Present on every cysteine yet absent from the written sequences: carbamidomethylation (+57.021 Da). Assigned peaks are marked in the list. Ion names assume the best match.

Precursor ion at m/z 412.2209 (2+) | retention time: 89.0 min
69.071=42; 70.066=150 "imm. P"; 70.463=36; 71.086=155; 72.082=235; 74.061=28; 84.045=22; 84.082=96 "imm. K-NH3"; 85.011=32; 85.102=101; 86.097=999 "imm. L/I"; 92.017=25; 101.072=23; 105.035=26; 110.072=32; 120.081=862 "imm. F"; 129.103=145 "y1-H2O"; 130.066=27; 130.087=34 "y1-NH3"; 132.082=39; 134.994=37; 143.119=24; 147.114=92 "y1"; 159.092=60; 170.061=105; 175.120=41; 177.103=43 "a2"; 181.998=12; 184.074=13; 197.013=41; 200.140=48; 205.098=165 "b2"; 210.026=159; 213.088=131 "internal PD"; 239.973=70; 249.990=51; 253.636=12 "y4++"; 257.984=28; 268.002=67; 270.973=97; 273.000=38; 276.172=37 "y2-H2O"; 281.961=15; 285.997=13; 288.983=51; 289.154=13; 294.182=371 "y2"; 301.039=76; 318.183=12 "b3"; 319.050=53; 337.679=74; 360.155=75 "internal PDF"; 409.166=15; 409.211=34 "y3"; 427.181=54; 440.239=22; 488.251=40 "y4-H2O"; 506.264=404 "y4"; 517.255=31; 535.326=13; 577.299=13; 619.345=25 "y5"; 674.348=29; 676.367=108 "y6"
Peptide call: FGIPDFK - confident
Mods: none
Elemental formula: C41H58N8O10
Monoisotopic mass: 822.4276 Da
Share of listed intensity explained: 64%
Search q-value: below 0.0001
Measured neutral mass: 822.427 Da

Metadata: The protease used was trypsin. Instrument | Q Exactive.